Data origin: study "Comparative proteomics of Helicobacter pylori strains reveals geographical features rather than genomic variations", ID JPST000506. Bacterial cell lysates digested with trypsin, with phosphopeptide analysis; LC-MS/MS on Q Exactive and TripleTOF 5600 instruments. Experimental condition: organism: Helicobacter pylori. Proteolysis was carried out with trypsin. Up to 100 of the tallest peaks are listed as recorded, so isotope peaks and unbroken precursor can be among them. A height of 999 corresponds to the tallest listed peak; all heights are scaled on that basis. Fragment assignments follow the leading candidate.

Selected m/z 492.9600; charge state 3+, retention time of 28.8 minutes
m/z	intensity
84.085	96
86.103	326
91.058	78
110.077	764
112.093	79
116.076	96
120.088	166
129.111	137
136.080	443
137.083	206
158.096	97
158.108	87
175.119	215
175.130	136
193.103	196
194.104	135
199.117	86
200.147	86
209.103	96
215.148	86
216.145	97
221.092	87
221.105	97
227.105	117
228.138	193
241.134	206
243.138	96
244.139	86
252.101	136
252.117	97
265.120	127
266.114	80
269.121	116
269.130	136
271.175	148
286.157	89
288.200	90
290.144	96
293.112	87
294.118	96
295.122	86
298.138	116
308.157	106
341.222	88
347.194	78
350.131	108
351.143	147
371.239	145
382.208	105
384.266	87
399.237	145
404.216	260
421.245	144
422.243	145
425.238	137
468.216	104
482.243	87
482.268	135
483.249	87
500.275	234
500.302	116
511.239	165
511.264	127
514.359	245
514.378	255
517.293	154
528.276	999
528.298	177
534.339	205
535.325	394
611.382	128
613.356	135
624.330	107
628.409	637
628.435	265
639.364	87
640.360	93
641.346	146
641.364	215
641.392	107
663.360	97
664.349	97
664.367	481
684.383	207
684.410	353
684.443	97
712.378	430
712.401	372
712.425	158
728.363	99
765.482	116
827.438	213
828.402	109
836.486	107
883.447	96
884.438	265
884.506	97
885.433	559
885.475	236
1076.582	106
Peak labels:
mz,ion
175.119,y1+
288.200,y2+
514.378,y4+
628.409,y5+
765.482,y6+
836.486,y7+
286.157,b2+
399.237,b3+
528.276,b4+
641.364,b5+
712.401,b6+
425.238,b7++
482.243,b8++
1076.582,b9+
158.096,y1-NH3+
271.175,y2-NH3+
384.266,y3-NH3+
611.382,y5-NH3+
269.121,b2-NH3+
382.208,b3-NH3+
511.239,b4-NH3+
624.330,b5-NH3+
129.111,a1+
371.239,a3+
684.410,a6+
341.222,int(NLI)
Proposed peptide: REIEIAHNLILR, probability 0.99
Chemical formula: C65H113N21O18 | Precursor error: +0.6 ppm | Matched intensity: 30% | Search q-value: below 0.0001 | Order not shown by the fragments: R1-E2